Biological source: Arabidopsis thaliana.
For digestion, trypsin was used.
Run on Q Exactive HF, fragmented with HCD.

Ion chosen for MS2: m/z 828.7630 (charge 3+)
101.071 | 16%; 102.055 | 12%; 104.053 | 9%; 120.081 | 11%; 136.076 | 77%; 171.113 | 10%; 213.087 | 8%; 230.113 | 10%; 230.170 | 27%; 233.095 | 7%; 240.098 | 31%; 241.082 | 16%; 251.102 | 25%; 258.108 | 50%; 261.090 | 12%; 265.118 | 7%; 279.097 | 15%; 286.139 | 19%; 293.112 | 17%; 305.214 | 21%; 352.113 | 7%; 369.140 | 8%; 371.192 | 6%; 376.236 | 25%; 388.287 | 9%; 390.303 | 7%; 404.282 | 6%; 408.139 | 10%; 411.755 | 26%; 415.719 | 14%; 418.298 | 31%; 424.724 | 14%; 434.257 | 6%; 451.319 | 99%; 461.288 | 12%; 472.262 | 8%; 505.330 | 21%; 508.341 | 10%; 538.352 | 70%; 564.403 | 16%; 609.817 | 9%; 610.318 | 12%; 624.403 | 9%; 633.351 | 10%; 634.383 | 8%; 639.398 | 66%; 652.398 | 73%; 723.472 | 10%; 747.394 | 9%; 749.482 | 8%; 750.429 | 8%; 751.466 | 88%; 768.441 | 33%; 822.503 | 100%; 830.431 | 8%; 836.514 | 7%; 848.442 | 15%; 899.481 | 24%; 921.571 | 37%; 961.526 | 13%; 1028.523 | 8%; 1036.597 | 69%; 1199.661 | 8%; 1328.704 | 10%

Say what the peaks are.
  101.071 imm Q
  102.055 imm E
  104.053 imm M
  120.081 imm F
  136.076 imm Y
  171.113 int. VA
  230.113 int. EQ-CO
  233.095 int. EM-CO
  240.098 int. EQ-H2O
  251.102 int. DY-CO
  258.108 int. EQ
  261.090 int. EM
  265.118 int. YE-CO
  279.097 int. DY
  286.139 int. AVD
  293.112 int. YE
  305.214 cleaved tag
  390.303 a1
  408.139 int. DYE
  418.298 b1
  451.319 y1
  505.330 b2
  538.352 y2
  624.403 a3
  634.383 b3-H2O
  639.398 y3
  652.398 b3
  723.472 a4
  750.429 y4-H2O
  751.466 b4
  768.441 y4
  822.503 b5
  899.481 y5
  921.571 b6
  1028.523 y6
  1036.597 b7
  1199.661 b8
  1328.704 b9

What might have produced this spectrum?
1. [TMTpro]-LSFVAVDYEQEMETSK[TMTpro] (99%)

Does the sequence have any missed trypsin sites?
No.

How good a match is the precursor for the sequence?
That is an error of -3.2 ppm, since the calculated m/z is 828.7656.

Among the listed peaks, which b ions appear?
b1, b2, b3, b4, b5, b6, b7, b8 and b9.